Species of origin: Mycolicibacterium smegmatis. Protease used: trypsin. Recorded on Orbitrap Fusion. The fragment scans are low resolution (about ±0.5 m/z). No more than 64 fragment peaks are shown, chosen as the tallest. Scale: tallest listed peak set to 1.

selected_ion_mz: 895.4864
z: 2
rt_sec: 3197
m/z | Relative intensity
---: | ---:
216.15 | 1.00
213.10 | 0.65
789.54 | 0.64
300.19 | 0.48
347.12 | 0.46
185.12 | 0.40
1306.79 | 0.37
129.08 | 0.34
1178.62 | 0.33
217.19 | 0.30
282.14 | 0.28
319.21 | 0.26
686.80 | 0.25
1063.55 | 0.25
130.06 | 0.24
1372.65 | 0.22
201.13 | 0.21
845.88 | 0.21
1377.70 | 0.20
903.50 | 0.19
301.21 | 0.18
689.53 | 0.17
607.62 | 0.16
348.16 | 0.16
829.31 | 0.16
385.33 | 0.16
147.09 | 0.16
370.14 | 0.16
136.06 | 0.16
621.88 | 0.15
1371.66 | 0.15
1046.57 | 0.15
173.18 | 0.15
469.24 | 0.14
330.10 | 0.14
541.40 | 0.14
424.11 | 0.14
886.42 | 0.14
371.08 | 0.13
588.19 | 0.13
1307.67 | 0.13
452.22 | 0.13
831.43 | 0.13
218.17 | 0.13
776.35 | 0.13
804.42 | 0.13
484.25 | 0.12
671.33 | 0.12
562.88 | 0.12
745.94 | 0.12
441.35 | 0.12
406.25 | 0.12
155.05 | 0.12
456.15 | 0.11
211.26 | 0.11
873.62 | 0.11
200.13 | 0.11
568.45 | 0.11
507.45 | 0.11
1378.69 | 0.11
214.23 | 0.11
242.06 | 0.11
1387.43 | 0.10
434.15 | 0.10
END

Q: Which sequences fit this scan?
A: VLSLAQDTADRLTSTAK, 0.99

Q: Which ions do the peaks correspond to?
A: {"y1": 147.09, "y2": 218.17, "y3": 319.21, "y4": 406.25, "y7": 776.35, "y10": 1063.55, "y11": 1178.62, "y12": 1306.79, "y13": 1377.70, "y13 2+": 689.53, "y14 2+": 745.94, "y15 2+": 789.54, "y16 2+": 845.88, "b2": 213.10, "b3": 300.19, "b5": 484.25, "y1-H2O": 129.08, "y2-H2O": 200.13, "y2-NH3": 201.13, "y10-NH3": 1046.57, "b3-H2O": 282.14, "a2": 185.12, "a4": 385.33, "p-H2O 2+": 886.42, "y12 iso1": 1307.67, "y13 iso1": 1378.69}

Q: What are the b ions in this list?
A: b2, b3 and b5.

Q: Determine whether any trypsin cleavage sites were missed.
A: 1 missed, following R11.

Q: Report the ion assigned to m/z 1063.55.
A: The annotation at m/z 1063.55 is y10, which stands for the last 10 residues (TADRLTSTAK), charge 1+.